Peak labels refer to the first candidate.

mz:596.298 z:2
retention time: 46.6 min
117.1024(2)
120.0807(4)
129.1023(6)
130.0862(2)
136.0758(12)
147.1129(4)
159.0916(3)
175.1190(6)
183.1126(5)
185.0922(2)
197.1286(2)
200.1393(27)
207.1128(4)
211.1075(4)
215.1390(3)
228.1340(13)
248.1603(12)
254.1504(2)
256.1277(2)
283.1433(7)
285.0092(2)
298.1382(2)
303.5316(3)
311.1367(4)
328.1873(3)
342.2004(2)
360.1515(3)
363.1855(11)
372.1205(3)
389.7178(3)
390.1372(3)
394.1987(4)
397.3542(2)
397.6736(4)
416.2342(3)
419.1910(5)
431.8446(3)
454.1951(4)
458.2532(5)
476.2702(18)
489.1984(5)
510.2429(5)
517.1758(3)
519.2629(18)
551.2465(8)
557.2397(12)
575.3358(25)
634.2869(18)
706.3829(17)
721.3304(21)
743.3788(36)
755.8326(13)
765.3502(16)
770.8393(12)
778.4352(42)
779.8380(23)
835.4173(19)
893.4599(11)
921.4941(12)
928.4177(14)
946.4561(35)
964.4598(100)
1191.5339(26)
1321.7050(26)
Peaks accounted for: 147.1129 y1 +K, 248.1603 y2 +T, 363.1855 y3 +D, 476.2702 y4 +L, 575.3358 y5 +V, 706.3829 y6 +M, 835.4173 y7 +E, 964.4598 y8 +E, 228.1340 b2 +NL, 129.1023 y1-18, 130.0862 y1-17, 458.2532 y4-18, 946.4561 y8-18, 211.1075 b2-17, 200.1393 a2, 328.1873 internal VLD, 489.1984 internal EEMV
Candidate: NLEEMVLDTK
Posterior probability: 99%
Other candidates: none
PTMs: none
Formula: C50H86N12O19S
Theoretical neutral mass: 1190.5853 Da
Share of listed intensity explained: 42%
Backbone bonds with an ion: 8 of 9
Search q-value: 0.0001
Precursor neutral mass: 1190.581 Da

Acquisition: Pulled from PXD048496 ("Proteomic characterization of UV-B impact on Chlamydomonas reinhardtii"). This sample is of Chlamydomonas reinhardtii origin. Experimental condition: material: cells, membrane-enriched pellet; treatment: control (UV-B blocked); time: 16 h; medium: High Salt Medium. The enzyme used for digestion was trypsin. Which instrument? Q Exactive HF.